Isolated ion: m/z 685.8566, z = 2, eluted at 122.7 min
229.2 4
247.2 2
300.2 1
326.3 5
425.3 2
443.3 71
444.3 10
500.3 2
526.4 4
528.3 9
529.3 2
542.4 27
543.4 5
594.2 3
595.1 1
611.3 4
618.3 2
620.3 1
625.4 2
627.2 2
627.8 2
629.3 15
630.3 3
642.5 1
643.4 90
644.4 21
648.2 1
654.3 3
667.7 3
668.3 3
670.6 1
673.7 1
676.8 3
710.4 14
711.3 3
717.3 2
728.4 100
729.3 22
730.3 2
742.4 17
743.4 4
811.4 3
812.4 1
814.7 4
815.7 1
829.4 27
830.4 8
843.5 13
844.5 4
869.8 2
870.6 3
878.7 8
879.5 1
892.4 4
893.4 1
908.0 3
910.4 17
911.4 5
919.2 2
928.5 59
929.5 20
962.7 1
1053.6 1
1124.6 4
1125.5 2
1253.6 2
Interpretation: DSDPITVTVPVEV
How sure: 99%
Competing matches: none in contention
Mods: none; Molecular formula: C60H99N13O23; Calculated mass: 1369.6977 Da; Precursor mass error: +0.7 ppm; Bond coverage: 7 of 12; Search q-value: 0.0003; Protein: Clusterin (CLU, P10909); Position in protein: 411-423; Precursor neutral mass: 1369.699 Da; Termini: one end was not made by the enzyme
Ion assignments: b7 at 728.4 | y6 at 643.4 | y4 at 443.3 | b9 at 928.5 | b8 at 829.4 | y5 at 542.4 | b7 isotope at 729.3 | y6 isotope at 644.4 | b9 isotope at 929.5 | y7 at 742.4 | b9-18 at 910.4 | b6 at 629.3 | b7-18 at 710.4 | y8 at 843.5 | y4 isotope at 444.3 | b5 at 528.3 | b8 isotope at 830.4 | y5 isotope at 543.4 | b9-18 isotope at 911.4 | b11 at 1124.6 | y7 isotope at 743.4 | b6-18 at 611.3 | y2-18 at 229.2 | y8 isotope at 844.5 | b6 isotope at 630.3 | b8-18 at 811.4 | b7-18 isotope at 711.3 | b12 at 1253.6 | y2 at 247.2 | b5 isotope at 529.3 | b11 isotope at 1125.5 | b8-18 isotope at 812.4

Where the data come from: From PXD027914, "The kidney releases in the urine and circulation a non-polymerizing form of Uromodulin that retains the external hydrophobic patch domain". The sample originates from Homo sapiens. Digestion of the proteins employed chymotrypsin. The fragmentation method was CID. Fragment masses are of low resolution, good to about 0.5 m/z.